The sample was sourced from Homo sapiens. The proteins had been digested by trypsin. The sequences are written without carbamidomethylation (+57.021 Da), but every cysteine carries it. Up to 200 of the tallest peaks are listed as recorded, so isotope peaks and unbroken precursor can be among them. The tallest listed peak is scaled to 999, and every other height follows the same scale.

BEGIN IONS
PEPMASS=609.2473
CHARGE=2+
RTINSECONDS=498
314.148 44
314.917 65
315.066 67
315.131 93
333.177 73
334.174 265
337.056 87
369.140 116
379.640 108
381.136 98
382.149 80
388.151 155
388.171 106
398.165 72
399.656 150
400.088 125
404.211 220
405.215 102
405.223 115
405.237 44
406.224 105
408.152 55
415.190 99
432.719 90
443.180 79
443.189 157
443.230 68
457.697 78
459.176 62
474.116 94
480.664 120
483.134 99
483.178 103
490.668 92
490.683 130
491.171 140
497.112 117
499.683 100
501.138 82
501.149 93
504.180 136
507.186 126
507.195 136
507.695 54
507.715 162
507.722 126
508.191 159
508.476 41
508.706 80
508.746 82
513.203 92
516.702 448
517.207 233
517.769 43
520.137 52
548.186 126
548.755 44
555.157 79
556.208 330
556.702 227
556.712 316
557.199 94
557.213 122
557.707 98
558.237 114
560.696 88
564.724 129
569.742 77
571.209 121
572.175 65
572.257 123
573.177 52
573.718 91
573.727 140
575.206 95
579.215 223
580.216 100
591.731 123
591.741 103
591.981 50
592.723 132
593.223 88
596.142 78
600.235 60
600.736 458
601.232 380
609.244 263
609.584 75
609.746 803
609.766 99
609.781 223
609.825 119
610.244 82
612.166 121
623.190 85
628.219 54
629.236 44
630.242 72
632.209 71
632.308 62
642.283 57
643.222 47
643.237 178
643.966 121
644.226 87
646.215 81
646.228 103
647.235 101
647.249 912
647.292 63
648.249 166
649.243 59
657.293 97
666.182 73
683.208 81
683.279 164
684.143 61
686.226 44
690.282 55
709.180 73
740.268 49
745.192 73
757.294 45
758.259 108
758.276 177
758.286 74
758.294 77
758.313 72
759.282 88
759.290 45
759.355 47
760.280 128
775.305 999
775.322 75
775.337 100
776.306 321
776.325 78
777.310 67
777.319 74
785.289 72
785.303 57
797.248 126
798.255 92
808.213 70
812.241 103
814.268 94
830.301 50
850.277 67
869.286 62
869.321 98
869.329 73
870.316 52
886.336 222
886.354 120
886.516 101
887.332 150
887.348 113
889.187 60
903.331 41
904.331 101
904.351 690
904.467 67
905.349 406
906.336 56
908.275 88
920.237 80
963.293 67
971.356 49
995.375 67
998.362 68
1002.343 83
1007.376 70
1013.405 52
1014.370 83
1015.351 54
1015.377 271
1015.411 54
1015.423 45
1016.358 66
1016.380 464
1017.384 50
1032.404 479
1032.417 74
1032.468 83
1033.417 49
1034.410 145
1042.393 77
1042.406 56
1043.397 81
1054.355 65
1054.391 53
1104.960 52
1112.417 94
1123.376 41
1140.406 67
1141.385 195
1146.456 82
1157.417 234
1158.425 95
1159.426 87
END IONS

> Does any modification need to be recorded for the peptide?
Yep: phosphorylation on Y6.

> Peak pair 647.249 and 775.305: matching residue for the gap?
The gap is 128.056, which matches glutamine (Q), residue mass 128.059.

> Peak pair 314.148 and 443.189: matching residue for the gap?
Observed difference: 129.041. Matching residue: glutamate (E). Residue mass: 129.043.

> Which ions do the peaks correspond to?
- y3+ +EGK, 333.18
- y4+ +A, 404.21
- y5+ +Y(+79.97), 647.25
- y6+ +Q, 775.31
- y6++, 388.15
- y7+ +E, 904.35
- y8+ +Q, 1032.40
- y8++, 516.70
- y9+ +N, 1146.46
- y9++, 573.73
- b3+ +ANQ, 314.15
- b4+ +E, 443.19
- b6+ +QY(+79.97), 814.27
- b8+ +AE, 1014.37
- y5-H2O+, 629.24
- y6-H2O+, 757.29
- y6-NH3+, 758.28
- y6-NH3++, 379.64
- y7-H2O+, 886.34
- y8-NH3+, 1015.38
- y8-NH3++, 508.19
- y9-H2O++, 564.72
- b6-NH3+, 797.25
- b9-NH3+, 1054.36
- p-H2O++, 600.24
- p-NH3++, 600.74
- p++, 609.24
- internal-EQY(+79.97), 501.14
- internal-EQY(+79.97)A, 572.18
- y4+ iso1, 405.22
- y8++ iso1, 517.21
- p-NH3++ iso1, 601.23
- y5+ iso1, 648.25
- y6+ iso1, 776.31
- y6+ iso2, 777.31
- b6-NH3+ iso1, 798.26
- y7-H2O+ iso1, 887.33
- y7+ iso1, 905.35

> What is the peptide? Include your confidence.
ANQEQY(+79.97)AEGK (prob. 0.99)

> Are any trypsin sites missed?
No missed sites.

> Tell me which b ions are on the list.
b3, b4, b6 and b8.